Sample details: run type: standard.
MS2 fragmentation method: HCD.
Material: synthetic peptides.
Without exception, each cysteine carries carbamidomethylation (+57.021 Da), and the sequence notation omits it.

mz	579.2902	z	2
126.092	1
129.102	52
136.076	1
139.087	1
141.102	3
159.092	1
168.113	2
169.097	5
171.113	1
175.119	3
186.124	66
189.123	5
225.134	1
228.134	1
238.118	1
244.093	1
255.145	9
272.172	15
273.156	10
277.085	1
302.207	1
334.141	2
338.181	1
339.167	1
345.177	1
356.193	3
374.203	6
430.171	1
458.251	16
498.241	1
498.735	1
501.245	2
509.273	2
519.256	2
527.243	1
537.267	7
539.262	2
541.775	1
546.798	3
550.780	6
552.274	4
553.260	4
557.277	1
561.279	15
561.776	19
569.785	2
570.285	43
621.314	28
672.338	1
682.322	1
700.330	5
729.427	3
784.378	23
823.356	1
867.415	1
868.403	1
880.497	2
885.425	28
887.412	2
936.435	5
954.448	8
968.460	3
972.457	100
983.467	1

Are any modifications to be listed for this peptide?
No, none.

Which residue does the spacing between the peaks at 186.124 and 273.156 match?
The two peaks differ by 87.032; this matches serine (S), residue mass 87.032.

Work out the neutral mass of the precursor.
1156.566 Da, calculated as (m/z − 1.00728) × 2.

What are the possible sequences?
GKSTYYWPR (almost certain)

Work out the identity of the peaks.
immonium Y	136.076
immonium W	159.092
b2-18	168.113
b2-17	169.097
y1	175.119
b2	186.124
b3-18	255.145
y2	272.172
b3	273.156
b4-18	356.193
b4	374.203
y3	458.251
a5	509.273
b5-18	519.256
b5	537.267
y8-18(2+)	541.775
y8(2+)	550.780
precursor-18(2+)	570.285
y4	621.314
a6	672.338
b6-18	682.322
b6	700.330
y5	784.378
y6-18	867.415
b7-18	868.403
y6	885.425
y7-18	954.448
y7	972.457
b8	983.467